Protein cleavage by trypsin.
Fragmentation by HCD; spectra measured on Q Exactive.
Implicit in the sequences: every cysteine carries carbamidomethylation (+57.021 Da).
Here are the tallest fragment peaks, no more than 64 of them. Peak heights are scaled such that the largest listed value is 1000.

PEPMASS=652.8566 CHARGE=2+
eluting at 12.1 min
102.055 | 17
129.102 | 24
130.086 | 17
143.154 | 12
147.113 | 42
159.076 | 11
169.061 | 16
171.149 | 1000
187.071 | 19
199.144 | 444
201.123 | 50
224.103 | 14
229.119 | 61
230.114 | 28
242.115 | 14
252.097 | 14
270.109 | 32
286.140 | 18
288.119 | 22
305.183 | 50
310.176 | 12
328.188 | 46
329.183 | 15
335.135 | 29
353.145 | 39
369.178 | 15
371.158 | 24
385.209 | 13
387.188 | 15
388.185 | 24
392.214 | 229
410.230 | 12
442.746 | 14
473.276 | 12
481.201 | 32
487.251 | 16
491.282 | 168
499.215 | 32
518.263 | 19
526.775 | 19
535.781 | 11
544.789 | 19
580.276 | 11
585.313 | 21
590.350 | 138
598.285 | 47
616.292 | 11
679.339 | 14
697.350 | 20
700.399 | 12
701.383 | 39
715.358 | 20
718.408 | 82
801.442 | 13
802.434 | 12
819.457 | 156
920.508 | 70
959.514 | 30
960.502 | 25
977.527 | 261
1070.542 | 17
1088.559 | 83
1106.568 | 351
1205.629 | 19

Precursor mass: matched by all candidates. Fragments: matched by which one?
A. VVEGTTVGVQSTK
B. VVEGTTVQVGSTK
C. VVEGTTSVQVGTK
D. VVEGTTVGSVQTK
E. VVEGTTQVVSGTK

E, that is, VVEGTTQVVSGTK. The counts of b and y ions that match are 12 for A, 14 for B, 12 for C, 12 for D and 16 for E.

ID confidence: secure
Marked peaks: [(147.113, "y1"), (305.183, "y3"), (392.214, "y4"), (491.282, "y5"), (590.350, "y6"), (718.408, "y7"), (819.457, "y8"), (410.230, "y8++"), (920.508, "y9"), (977.527, "y10"), (1106.568, "y11"), (1205.629, "y12"), (199.144, "b2"), (328.188, "b3"), (385.209, "b4"), (715.358, "b7"), (129.102, "y1-H2O"), (130.086, "y1-NH3"), (473.276, "y5-H2O"), (700.399, "y7-H2O"), (701.383, "y7-NH3"), (801.442, "y8-H2O"), (802.434, "y8-NH3"), (959.514, "y10-H2O"), (960.502, "y10-NH3"), (1088.559, "y11-H2O"), (544.789, "y11-H2O++"), (310.176, "b3-H2O"), (697.350, "b7-H2O"), (171.149, "a2"), (159.076, "internal GT"), (169.061, "internal EG-H2O"), (187.071, "internal EG"), (201.123, "internal VE-CO"), (229.119, "internal VE"), (230.114, "internal TQ"), (270.109, "internal EGT-H2O"), (286.140, "internal VEG"), (288.119, "internal EGT"), (329.183, "internal TQV"), (387.188, "internal VEGT"), (388.185, "internal GTTQ"), (102.055, "imm. E")]